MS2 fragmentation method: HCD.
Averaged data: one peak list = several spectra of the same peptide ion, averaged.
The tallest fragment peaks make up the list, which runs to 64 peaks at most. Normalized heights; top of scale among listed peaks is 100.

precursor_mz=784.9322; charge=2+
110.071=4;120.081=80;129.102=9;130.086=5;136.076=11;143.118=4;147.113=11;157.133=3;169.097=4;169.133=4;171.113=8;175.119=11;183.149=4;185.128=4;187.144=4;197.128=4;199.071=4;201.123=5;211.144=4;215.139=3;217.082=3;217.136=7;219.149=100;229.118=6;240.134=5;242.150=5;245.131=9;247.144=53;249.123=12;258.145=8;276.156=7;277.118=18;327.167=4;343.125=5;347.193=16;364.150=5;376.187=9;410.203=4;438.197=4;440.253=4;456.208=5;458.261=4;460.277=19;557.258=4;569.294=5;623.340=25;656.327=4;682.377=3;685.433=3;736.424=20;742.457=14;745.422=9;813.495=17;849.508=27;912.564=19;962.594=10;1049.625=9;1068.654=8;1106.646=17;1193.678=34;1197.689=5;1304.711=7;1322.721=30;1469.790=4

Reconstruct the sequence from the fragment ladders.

The precursor has m/z 784.9322 and charge 2+, which gives a neutral mass of 1567.850 Da.

y series | from C-terminus | start H2O + H+ (19.018):
y1 147.113: +128.095 = K
y2 276.156: +129.043 = E
y3 347.193: +71.037 = A
y4 460.277: +113.084 = L/I
y5 623.340: +163.063 = Y
y6 736.424: +113.084 = L/I
y7 849.508: +113.084 = L/I
y8 962.594: +113.086 = L/I
y9 1049.625: +87.031 = S
y10 1106.646: +57.021 = G
y11 1193.678: +87.032 = S
y12 1322.721: +129.043 = E
y13 1469.790: +147.069 = F
The last y ion falls 99.07 short of MH+, which corresponds to V

Stepping through the b ions from the N-terminus, beginning from a proton (1.007):
b2 247.144: +246.137 = perhaps F + V (order unknown)
b3 376.187: +129.043 = E

The match is VFESGSILLYLAEK (calculated mass 1567.850 Da). The steps do not tell L from I, so the letters chosen there are not shown by the ladders.

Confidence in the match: 99%
Peaks accounted for:
- 147.113: y1
- 276.156: y2
- 347.193: y3
- 460.277: y4
- 623.340: y5
- 736.424: y6
- 849.508: y7
- 962.594: y8
- 1049.625: y9
- 1106.646: y10
- 1193.678: y11
- 1322.721: y12
- 1469.790: y13
- 247.144: b2
- 376.187: b3
- 129.102: y1-H2O
- 130.086: y1-NH3
- 258.145: y2-H2O
- 1304.711: y12-H2O
- 219.149: a2
- 157.133: int LA-CO
- 185.128: int LA
- 199.071: int ES-H2O
- 201.123: int SI
- 217.082: int ES
- 249.123: int FE-CO
- 277.118: int FE
- 364.150: int FES
- 120.081: immonium F
- 136.076: immonium Y